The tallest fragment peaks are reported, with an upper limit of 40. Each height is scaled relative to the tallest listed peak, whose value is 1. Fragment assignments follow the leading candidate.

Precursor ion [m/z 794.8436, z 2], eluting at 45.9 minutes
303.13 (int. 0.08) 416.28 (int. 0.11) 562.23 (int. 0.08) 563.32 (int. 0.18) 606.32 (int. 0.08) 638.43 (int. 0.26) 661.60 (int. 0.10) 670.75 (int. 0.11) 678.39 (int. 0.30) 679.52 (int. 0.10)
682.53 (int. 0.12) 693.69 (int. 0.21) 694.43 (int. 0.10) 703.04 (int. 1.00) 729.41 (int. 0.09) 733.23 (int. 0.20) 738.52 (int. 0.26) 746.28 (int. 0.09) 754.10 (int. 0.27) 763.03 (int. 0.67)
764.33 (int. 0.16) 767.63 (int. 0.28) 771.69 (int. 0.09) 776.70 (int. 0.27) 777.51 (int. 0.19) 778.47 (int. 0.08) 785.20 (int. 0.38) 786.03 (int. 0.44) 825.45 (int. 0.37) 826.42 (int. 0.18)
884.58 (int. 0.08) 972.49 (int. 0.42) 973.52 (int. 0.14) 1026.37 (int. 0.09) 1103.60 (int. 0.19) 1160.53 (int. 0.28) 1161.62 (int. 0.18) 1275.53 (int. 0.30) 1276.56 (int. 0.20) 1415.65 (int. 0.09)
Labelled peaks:
303.13 y2+
416.28 y3+
563.32 y4+
678.39 y5+
825.45 y6+
972.49 y7+
1103.60 y8+
1160.53 y9+
1275.53 y10+
638.43 y10++
703.04 y11++
738.52 y12++
764.33 b7+
1026.37 b9+
729.41 y12-H2O++
746.28 b7-H2O+
786.03 prec-H2O++
679.52 y5+ isotope
826.42 y6+ isotope
973.52 y7+ isotope
1161.62 y9+ isotope
1276.56 y10+ isotope
Shortlist: {"LAEDGMM(+15.99)FDM(+15.99)LQR": "98%"}
Formula: C65H105N17O23S3 | Error: -0.3 ppm | Bonds covered: 11 of 12 | Measured neutral mass: 1587.673 Da

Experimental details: Recorded for this sample: run type: fraction series; organism: Methanosaeta and Candidatus Velamenicoccus archaeovorus (enrichment culture); material: cells; medium: methanogenic medium with limonene as carbon source; fraction: gel slice 10. The proteins underwent trypsin digestion. These are CID spectra acquired on LTQ Orbitrap Velos. The fragment scans are low resolution (about ±0.5 m/z).